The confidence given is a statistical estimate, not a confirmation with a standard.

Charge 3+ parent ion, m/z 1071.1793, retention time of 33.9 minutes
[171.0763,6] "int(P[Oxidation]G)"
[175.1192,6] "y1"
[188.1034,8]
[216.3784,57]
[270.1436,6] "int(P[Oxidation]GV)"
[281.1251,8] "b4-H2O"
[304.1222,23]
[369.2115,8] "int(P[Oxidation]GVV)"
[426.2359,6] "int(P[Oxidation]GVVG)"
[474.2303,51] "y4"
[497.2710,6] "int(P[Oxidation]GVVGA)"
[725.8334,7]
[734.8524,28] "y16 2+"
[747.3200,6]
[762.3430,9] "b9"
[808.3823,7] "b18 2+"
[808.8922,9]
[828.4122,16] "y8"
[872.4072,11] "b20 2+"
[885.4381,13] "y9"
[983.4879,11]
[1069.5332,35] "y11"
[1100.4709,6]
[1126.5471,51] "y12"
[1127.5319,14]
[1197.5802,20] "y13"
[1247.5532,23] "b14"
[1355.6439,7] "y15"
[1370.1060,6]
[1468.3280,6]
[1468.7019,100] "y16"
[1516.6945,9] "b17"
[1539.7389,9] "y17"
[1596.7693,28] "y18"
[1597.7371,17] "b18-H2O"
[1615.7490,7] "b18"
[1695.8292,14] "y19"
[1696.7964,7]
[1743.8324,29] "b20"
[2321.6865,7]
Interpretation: GPSGPPGPDGNKGEP[Oxidation]GVVGAP[Oxidation]GTAGPSGPSGLP[Oxidation]GER (35%) / anything else (65%)

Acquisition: Sample organism: Bos taurus. Sample details: material: anterior pituitary; time: 21 weeks of age. The protein sample was treated with trypsin for digestion. MS/MS on Q Exactive HF, fragmentation by HCD.